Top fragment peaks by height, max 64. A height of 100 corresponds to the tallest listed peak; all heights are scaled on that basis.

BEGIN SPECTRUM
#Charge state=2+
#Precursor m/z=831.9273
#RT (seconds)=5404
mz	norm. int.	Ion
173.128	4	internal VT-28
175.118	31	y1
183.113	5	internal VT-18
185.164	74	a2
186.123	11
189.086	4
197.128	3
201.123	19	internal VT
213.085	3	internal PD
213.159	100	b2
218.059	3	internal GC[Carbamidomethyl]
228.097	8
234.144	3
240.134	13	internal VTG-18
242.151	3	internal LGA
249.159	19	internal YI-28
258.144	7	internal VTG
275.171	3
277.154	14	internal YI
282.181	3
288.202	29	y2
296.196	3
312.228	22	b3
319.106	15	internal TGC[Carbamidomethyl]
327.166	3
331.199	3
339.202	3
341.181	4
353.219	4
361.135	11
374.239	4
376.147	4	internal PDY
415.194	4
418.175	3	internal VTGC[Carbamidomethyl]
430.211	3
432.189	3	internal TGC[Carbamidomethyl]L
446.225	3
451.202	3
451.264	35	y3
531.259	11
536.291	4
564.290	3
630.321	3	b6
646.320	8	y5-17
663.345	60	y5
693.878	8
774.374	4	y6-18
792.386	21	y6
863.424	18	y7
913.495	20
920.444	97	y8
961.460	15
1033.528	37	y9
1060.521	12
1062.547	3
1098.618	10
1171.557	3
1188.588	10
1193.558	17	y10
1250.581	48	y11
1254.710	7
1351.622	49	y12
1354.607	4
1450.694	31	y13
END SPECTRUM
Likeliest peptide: VIVTGC[Carbamidomethyl]LGAEPDYIR
Reliability: 99%
Mods: carbamidomethylation on C6
Chemical formula: C73H119N19O23S
Calculated mass: 1661.8447 Da
Precursor mass error: -2.8 ppm
Intensity explained: 81%
Backbone bonds with an ion: 12 of 14
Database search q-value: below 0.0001
Species: Ruegeria pomeroyi
Neutral mass: 1661.840 Da
Stretches of unproven order: V1-I2, P11-D12
Further peaks fit a co-eluting peptide: TSGDIQVEGSVEGDIR, 2+, precursor 831.40. Ions: 189.09 (b2), 361.14 (b4), 961.46 (y9), 1060.52 (y10), 1188.59 (y11)

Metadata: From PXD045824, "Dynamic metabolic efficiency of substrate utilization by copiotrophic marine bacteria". The study covers Alteromonas macleodii and Ruegeria pomeroyi DSS-3. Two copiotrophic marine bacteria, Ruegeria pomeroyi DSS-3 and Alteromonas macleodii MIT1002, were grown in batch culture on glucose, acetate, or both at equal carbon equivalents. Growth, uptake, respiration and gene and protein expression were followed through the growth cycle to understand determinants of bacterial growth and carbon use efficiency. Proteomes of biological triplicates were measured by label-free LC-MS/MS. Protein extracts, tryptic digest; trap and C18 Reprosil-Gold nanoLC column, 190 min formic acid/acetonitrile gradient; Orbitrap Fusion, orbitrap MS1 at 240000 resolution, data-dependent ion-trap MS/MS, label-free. Experimental condition: strain: DSS-3; material: cells; medium: acetate. Digestion: trypsin. Instrument used: Orbitrap Fusion.